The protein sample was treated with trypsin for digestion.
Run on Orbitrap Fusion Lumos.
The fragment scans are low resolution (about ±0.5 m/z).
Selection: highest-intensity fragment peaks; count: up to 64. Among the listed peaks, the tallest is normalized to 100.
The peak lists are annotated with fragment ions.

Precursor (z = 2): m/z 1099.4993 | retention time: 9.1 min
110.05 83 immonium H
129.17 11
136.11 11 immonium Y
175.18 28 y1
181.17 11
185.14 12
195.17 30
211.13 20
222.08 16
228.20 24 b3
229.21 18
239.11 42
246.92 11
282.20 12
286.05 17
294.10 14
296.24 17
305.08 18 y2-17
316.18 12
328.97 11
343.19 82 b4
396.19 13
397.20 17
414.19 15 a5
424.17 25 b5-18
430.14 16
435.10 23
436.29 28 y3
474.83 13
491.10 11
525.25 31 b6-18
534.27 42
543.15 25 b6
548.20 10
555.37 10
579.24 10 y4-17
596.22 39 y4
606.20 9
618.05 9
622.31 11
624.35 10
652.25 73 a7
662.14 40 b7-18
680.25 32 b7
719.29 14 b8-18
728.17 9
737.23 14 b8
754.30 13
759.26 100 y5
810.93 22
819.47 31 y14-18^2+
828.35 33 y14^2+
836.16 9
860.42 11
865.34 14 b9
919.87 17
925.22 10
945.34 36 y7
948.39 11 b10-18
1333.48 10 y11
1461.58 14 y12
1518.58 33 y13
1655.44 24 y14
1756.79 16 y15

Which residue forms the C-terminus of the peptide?
R = arginine.

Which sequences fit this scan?
GGLDVTHGQTGTESVYC(+57.02)NFR
Confidence: confident

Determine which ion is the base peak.
The signal at m/z 759.26 is annotated y5: the last 5 residues (YCNFR), charge 1+.

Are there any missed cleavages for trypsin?
None present.

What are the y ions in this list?
y1, y3, y4, y5, y7, y11, y12, y13, y14 and y15.